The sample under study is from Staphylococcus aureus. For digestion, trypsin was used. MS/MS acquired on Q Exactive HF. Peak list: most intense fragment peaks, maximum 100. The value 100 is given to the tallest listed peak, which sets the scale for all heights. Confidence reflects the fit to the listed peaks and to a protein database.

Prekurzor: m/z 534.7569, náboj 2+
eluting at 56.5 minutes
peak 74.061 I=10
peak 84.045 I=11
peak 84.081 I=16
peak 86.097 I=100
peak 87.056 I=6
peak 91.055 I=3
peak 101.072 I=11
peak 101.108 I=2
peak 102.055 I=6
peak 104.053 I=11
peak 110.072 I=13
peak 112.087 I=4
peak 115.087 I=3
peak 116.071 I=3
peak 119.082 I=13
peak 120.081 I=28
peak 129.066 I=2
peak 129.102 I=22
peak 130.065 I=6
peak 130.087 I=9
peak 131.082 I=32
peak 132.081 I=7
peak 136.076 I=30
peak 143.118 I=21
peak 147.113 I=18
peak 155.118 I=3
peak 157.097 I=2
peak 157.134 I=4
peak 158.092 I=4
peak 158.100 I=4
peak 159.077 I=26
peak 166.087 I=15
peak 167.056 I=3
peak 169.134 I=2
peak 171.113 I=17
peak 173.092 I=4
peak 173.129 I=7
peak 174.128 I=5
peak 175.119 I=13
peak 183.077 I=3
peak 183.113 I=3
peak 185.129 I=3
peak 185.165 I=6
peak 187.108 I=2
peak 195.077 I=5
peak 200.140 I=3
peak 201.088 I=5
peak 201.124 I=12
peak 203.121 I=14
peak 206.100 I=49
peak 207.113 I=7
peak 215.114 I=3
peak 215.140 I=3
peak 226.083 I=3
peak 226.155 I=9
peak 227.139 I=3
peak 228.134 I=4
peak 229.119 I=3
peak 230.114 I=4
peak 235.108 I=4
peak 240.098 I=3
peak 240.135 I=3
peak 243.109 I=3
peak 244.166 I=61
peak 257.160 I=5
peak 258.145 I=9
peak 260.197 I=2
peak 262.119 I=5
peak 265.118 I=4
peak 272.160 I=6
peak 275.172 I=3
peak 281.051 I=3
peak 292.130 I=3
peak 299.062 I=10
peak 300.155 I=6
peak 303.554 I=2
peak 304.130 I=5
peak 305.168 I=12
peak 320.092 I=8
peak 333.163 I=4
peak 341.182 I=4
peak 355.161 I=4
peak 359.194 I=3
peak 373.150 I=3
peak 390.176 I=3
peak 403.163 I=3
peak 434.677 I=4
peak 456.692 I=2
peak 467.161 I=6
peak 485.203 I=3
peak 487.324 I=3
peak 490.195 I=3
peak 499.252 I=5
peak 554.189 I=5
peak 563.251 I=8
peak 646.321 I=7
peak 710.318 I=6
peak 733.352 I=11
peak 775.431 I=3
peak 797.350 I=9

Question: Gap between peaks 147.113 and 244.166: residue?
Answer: Gap of 97.053 observed, consistent with residue mass 97.053 for proline (P).

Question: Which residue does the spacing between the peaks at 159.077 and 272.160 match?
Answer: The gap amounts to 113.083; the matching residue is leucine or isoleucine (L/I) at residue mass 113.084.

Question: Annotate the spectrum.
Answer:
- y1, 147.113
- y2, 244.166
- y5, 563.251
- y7, 797.350
- b2, 159.077
- b3, 272.160
- b4, 359.194
- b7, 710.318
- y1-H2O, 129.102
- y1-NH3, 130.087
- y2-H2O, 226.155
- y2-NH3, 227.139
- y5-CH4SO, 499.252
- y6-CH4SO, 646.321
- y7-CH4SO, 733.352
- y7-H2O++, 390.176
- b4-H2O, 341.182
- a2, 131.082
- internal-SFG, 292.130
- internal-GM[Oxidation]D, 320.092
- internal-FGM[Oxidation]D, 467.161
- imm. K-NH3, 84.081
- imm. L/I, 86.097
- imm. K, 101.108
- imm. M, 104.053
- imm. F, 120.081

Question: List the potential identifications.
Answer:
1. SALSFGM[Oxidation]DPK, probability 0.99

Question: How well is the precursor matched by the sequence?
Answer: m/z (calc) = 534.7551; error = +3.3 ppm.

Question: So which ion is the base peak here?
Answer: m/z 86.097 represents imm. L/I, namely the immonium ion of leucine or isoleucine.

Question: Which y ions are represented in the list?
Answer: y1, y2, y5 and y7.